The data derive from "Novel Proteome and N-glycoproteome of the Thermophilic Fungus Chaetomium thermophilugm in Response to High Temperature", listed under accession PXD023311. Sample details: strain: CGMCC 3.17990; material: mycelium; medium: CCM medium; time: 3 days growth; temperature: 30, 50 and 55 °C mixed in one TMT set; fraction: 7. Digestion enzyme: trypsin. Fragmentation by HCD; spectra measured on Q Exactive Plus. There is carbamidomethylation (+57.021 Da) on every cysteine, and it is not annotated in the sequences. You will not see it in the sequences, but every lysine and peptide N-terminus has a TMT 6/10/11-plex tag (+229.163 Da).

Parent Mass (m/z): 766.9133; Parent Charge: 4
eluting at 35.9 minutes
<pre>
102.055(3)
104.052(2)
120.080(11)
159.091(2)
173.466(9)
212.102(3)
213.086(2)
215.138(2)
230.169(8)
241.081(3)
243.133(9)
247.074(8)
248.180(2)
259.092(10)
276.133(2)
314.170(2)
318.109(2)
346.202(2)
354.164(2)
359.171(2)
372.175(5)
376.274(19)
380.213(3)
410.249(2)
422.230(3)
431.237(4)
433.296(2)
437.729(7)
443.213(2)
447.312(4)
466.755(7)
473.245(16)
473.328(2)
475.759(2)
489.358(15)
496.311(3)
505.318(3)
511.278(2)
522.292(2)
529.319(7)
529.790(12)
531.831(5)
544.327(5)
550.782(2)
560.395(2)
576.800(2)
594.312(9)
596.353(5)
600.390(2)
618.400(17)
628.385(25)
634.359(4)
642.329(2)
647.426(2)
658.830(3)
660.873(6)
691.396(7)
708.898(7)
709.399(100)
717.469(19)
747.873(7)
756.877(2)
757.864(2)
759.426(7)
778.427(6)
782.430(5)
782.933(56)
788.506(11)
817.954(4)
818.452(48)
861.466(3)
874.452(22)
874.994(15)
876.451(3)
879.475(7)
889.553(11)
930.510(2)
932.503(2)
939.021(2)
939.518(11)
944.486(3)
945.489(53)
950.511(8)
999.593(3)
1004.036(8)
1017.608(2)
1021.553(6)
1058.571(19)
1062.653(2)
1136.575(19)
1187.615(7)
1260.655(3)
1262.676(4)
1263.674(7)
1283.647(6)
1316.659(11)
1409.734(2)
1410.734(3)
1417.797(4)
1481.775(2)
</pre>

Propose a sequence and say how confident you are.
EGLVMDALEELAFPEEAKEEK (secure, 99%)

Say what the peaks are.
102.055	imm E
104.052	imm M
120.080	imm F
215.138	int LE-CO
230.169	intact tag
241.081	int EE-H2O
243.133	int LE
247.074	int MD
259.092	int EE
314.170	int ALE
318.109	int MDA
354.164	int LEE-H2O
372.175	int LEE
376.274	y1
443.213	int ALEE
496.311	y4++
505.318	y2
522.292	y9+++
529.319	b3
531.831	y5++
596.353	y6++
600.390	a4
628.385	b4
634.359	y3
660.873	y7++
709.399	y8++
759.426	b5
782.933	y9++
818.452	y10++
874.452	b6
874.994	y11++
930.510	y12-H2O++
939.518	y12++
945.489	b7
1004.036	y13++
1058.571	b8
1062.653	y5
1187.615	b9
1316.659	b10
1417.797	y8
Further peaks fit a co-eluting peptide: SQVFSTAADFQTAVEIK (3+), giving y2 489.358, b3 544.327, y3 618.400, b4 691.396, y4 717.469, b5 778.427, y5 788.506, b6 879.475, y6 889.553, b7 950.511, y7 1017.608, b8 1021.553, b9 1136.575, b10 1283.647